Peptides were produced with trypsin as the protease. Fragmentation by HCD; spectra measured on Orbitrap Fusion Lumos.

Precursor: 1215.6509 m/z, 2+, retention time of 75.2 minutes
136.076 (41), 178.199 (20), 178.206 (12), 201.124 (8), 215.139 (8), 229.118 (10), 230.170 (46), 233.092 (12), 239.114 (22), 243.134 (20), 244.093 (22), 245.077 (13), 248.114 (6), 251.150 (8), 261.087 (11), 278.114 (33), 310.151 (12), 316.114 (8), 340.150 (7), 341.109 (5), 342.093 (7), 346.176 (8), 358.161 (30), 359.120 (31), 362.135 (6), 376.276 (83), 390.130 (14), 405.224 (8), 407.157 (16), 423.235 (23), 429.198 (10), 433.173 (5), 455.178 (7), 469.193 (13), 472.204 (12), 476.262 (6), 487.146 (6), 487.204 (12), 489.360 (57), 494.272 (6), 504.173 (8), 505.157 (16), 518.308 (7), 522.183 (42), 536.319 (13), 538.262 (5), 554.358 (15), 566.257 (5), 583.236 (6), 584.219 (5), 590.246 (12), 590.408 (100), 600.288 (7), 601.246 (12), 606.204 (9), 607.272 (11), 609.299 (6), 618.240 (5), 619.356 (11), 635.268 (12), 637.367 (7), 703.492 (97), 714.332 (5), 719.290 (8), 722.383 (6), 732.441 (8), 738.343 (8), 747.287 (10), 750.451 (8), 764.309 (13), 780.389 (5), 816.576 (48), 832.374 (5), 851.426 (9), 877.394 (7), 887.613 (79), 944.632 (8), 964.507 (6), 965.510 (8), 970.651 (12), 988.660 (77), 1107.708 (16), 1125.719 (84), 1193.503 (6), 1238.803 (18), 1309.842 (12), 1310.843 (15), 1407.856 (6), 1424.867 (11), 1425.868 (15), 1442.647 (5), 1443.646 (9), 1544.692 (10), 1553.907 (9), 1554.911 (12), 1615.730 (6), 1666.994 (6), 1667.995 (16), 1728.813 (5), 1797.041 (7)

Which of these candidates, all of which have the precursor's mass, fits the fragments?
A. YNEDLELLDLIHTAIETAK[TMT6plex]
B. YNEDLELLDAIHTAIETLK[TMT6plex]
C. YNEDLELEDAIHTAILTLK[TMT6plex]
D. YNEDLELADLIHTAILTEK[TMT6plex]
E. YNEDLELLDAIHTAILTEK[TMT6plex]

Final answer: C, YNEDLELEDAIHTAILTLK[TMT6plex]. Matched ions (b and y): 9 for A, 11 for B, 20 for C, 9 for D and 9 for E.

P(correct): 99%
Interpreted peaks:
- y1 +K[TMT6plex], 376.276
- y2 +L, 489.360
- y3 +T, 590.408
- y4 +L, 703.492
- y5 +I, 816.576
- y6 +A, 887.613
- y7 +T, 988.660
- y8 +H, 1125.719
- y9 +I, 1238.803
- y10 +A, 1309.842
- y11 +D, 1424.867
- y12 +E, 1553.907
- y13 +L, 1666.994
- b2 +YN, 278.114
- b3 +E, 407.157
- b4 +D, 522.183
- b5 +L, 635.268
- b6 +E, 764.309
- b7 +L, 877.394
- b12, 1442.647
- y7-H2O, 970.651
- y8-H2O, 1107.708
- b2-NH3, 261.087
- b3-NH3, 390.130
- b4-H2O, 504.173
- b4-NH3, 505.157
- b5-NH3, 618.240
- b6-NH3, 747.287
- a5, 607.272
- int DL-CO, 201.124
- int LT, 215.139
- int DL, 229.118
- int HT, 239.114
- int LE, 243.134
- int NE, 244.093
- int ED, 245.077
- int IH, 251.150
- int HTA, 310.151
- int EDA, 316.114
- int EDL-H2O, 340.150
- int NED-H2O, 341.109
- int EDL, 358.161
- int NED, 359.120
- int AIHT, 423.235
- int LEDA, 429.198
- int NEDL, 472.204
- int EDLE, 487.204
- immonium Y, 136.076
- whole tag, 230.170
- y10 M+1, 1310.843
- y11 M+1, 1425.868
- b12 M+1, 1443.646
- y12 M+1, 1554.911